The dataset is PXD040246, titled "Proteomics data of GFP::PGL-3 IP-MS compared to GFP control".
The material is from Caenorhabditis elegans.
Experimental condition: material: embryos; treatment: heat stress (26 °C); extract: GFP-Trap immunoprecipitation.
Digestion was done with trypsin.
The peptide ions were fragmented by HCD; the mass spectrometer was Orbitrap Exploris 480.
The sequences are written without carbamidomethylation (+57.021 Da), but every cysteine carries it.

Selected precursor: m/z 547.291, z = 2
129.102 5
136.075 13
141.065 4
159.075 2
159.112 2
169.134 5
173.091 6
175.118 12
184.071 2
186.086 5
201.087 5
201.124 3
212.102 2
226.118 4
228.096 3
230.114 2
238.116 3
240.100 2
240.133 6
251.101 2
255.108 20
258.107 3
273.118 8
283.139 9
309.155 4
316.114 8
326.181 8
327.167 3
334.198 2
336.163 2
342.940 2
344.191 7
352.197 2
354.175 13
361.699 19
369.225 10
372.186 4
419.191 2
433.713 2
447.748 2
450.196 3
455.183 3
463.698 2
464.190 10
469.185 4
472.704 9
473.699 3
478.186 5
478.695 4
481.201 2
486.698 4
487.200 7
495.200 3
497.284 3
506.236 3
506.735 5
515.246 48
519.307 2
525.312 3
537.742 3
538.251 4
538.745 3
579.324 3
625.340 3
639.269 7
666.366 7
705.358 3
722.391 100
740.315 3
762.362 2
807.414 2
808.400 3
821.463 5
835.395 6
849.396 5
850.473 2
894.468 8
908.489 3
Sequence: GGASVPQQPPR
Posterior probability: 99%
Not ruled out: none
Chemical formula: C46H76N16O15
Share of listed intensity explained: 44%
Taxon: Caenorhabditis elegans
Order not fixed by the main ion series: G1-A3
Peak labels: 141.065 internal AS-H2O, 159.075 internal AS, 175.118 y(1), 186.086 b(3), 226.118 internal PQ, 255.108 b(4)-H2O, 273.118 b(4), 344.191 a(5), 352.197 y(3)-NH3, 354.175 b(5)-H2O, 361.699 y(6)²⁺, 369.225 y(3), 372.186 b(5), 497.284 y(4), 625.340 y(5), 705.358 y(6)-NH3, 722.391 y(6), 821.463 y(7), 908.489 y(8)